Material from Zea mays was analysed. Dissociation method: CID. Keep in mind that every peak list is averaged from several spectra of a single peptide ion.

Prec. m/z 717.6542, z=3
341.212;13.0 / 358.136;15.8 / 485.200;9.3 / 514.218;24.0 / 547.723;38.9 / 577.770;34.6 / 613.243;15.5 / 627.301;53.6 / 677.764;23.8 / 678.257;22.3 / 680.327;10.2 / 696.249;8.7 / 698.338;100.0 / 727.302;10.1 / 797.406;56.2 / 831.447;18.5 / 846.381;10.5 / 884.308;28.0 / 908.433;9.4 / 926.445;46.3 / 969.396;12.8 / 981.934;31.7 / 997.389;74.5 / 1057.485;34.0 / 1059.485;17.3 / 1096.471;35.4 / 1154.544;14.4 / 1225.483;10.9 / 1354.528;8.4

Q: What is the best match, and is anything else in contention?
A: GMGDVDHGDLPMEVALDDHK, 99%

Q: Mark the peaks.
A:
| m/z | ion |
|---|---|
| 358.136 | internal-PME |
| 514.218 | y(4)+ |
| 547.723 | b(11)++ |
| 577.770 | y(10)++ |
| 613.243 | b(12)++ |
| 627.301 | y(5)+ |
| 677.764 | b(13)++ |
| 678.257 | b(13)++ isotope |
| 680.327 | y(6)-H2O+ |
| 698.338 | y(6)+ |
| 727.302 | b(14)++ |
| 797.406 | y(7)+ |
| 846.381 | y(15)++ |
| 884.308 | b(9)+ |
| 908.433 | y(8)-H2O+ |
| 926.445 | y(8)+ |
| 969.396 | a(10)+ |
| 981.934 | y(18)++ |
| 997.389 | b(10)+ |
| 1057.485 | y(9)+ |
| 1154.544 | y(10)+ |
| 1225.483 | b(12)+ |
| 1354.528 | b(13)+ |

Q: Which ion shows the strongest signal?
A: m/z 698.338 is identified as y(6)+, representing the last 6 residues (ALDDHK), charge 1+.

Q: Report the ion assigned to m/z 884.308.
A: The peak at m/z 884.308 is b(9)+: the first 9 residues (GMGDVDHGD), charge 1+.